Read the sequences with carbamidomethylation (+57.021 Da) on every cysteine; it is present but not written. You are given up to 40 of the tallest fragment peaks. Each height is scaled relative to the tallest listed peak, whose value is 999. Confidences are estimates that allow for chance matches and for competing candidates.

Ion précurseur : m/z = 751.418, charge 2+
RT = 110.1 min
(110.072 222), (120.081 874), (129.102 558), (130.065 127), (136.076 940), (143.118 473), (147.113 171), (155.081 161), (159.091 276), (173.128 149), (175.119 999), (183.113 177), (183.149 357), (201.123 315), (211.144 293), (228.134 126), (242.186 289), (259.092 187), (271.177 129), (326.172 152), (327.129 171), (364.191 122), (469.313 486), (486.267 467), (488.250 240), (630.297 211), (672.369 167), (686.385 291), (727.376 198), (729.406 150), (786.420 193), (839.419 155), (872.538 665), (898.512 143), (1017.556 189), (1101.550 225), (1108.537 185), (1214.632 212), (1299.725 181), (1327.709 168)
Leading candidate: [-17.0265]-QNTFRPVFGALLR
Probability: 0.90
Modifications: cyclisation to pyroglutamate on the N-terminus
Backbone bonds with an ion: 5 of 12
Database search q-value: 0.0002
Protein: Exuperantia SAM-like domain-containing protein (GEV33_010112, A0A8J6L705)
Residues: 264-276
Organism: Tenebrio molitor
Peak labels: {"imm(F)": 120.081, "y1": 175.119, "y2-NH3": 271.177, "b3": 327.129, "b5": 630.297, "y8": 872.538, "b10": 1101.550, "b11": 1214.632, "a12": 1299.725, "b12": 1327.709}

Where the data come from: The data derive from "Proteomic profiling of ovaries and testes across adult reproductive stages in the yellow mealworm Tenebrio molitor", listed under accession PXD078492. The sample was obtained from Tenebrio molitor. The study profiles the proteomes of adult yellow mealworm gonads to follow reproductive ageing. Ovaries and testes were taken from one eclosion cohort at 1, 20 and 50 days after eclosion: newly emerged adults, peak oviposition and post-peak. Digestion enzyme: trypsin. Fragmentation by HCD; spectra measured on Q Exactive HF.